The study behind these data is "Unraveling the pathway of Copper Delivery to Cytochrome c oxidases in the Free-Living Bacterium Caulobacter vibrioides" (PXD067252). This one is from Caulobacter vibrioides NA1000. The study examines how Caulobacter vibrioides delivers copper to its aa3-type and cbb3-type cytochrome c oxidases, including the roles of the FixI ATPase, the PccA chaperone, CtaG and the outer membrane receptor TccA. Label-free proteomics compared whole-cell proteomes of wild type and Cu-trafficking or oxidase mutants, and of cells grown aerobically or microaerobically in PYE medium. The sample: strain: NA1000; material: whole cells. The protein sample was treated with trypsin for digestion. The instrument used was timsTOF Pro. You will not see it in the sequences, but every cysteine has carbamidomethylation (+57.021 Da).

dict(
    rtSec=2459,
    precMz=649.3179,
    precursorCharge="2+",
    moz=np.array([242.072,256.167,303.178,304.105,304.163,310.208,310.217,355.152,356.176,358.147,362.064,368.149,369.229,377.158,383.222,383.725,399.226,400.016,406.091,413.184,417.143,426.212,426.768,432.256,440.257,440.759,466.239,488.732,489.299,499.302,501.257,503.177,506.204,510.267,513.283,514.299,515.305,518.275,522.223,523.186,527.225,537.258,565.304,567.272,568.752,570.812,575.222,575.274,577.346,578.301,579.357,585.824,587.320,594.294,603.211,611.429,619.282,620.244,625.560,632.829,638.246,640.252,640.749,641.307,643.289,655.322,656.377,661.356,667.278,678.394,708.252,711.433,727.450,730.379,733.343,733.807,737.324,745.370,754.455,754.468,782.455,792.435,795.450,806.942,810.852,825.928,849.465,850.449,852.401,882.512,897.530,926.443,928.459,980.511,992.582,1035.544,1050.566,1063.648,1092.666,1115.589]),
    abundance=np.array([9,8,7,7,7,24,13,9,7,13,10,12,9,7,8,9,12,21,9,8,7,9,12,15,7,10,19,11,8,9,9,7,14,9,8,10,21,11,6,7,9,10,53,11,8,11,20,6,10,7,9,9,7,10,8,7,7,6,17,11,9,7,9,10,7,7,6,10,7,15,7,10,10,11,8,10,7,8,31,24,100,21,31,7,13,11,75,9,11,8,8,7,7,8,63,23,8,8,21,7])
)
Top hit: FDWGNIVYGAR
Match probability: 99%
Other contenders: none close
Modified residues: none; Elemental formula: C61H84N16O16; Theoretical neutral mass: 1296.6251 Da; Cleavages seen: 7 of 10; From protein: TonB-dependent receptor (CCNA_01047, A0A0H3C715); Protein positions: 565-575; Taxon: Caulobacter vibrioides; Order taken from the database: F1-D2, G9-R11
What each peak is:
ion	m/z
y(8)+	849.465
y(5)+	565.304
y(9)+	1035.544
y(7)+	792.435
y(4)+	466.239
y(6)+	678.394
b(4)+	506.204
y(10)-NH3++	567.272
y(9)++	518.275
y(6)-NH3+	661.356
b(5)-NH3+	603.211
b(6)+	733.343
y(3)+	303.178
b(5)+	620.244